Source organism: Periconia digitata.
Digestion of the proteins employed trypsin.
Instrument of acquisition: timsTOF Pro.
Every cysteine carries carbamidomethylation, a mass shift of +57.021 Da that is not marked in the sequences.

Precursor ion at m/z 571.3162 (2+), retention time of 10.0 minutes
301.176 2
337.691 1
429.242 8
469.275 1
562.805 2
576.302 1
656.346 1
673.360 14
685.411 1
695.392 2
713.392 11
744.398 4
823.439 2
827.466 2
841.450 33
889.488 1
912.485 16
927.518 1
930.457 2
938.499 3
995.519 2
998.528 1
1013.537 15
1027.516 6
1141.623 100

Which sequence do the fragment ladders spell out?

The precursor is at m/z 571.3162, its charge is 2+, and its neutral mass is 1140.618 Da.

Reading the y ions from the C-terminus, with water plus a proton (19.018) as the start:
y 429.242: +410.224 = a gap, left open
y 673.360: +244.118 = a gap that fits F + P, or L/I + M (order open)
y 744.398: +71.038 = A
y 841.450: +97.052 = P
y 912.485: +71.035 = A
y 1013.537: +101.052 = T
Step from the last y ion to MH+: 128.09 = K

b ladder from the N-terminus, baseline proton = 1.007:
b 469.275: +468.268 = a gap, left open
b 713.392: +244.117 = a gap that fits F + P, or L/I + M (order open)
b 938.499: +225.107 = a gap that fits P + Q (order open)
b 995.519: +57.020 = G
Gap between the last b ion and the whole peptide (MH+, less water): 128.10 = K

From these steps alone: KTAPA[244.117][225.107]GK.

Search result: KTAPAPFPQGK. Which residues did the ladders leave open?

The gap of 244.117 is PF, calculated 244.121.
The gap of 225.107 is PQ, calculated 225.111.
Whole peptide: calculated 1140.629 Da, measured 1140.618.

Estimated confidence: 0.99
Ion assignments:
* 1141.623 = precursor
* 841.450 = y8
* 912.485 = y9
* 1013.537 = y10
* 673.360 = y6
* 713.392 = b7
* 429.242 = y4
* 744.398 = y7
* 938.499 = b9
* 995.519 = b10
* 562.805 = precursor-NH3++
* 469.275 = b5